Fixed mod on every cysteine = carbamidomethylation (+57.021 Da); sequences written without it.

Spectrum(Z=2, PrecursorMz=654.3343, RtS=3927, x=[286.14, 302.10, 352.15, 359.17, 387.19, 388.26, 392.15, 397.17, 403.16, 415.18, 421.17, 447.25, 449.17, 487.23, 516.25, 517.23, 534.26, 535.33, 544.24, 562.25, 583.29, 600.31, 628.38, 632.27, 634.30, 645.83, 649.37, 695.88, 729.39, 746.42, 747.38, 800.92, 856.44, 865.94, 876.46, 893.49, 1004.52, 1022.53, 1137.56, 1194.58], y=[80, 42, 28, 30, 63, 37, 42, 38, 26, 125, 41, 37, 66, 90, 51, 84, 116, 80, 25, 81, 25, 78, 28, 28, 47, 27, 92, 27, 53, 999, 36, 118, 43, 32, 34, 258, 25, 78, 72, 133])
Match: LGDQ(+0.98)FPNFQLK
Est. probability: 99%
Modifications: deamidation on Q4
Theoretical neutral mass: 1306.6558 Da
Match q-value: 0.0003
Measured neutral mass: 1306.654 Da
Identified fragments: b_3 286.14; internal GDQ(+0.98) 302.10; internal FPN 359.17; a_4 387.19; y_3 388.26; internal DQ(+0.98)F 392.15; b_4-H2O 397.17; b_4 415.18; y_7 2+ 447.25; internal GDQ(+0.98)F 449.17; internal PNFQ 487.23; a_5 534.26; y_4 535.33; b_5-H2O 544.24; b_5 562.25; internal PNFQL 600.31; parent-NH3 2+ 645.83; y_5 649.37; y_6-NH3 729.39; y_6 746.42; y_7-NH3 876.46; y_7 893.49; y_8 1022.53; y_9 1137.56; y_10 1194.58

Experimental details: The biological material was derived from Adineta vaga. Sample conditions: material: whole animal soluble protein extract. Digestion enzyme: trypsin. The experiment used timsTOF Pro as its mass spectrometer.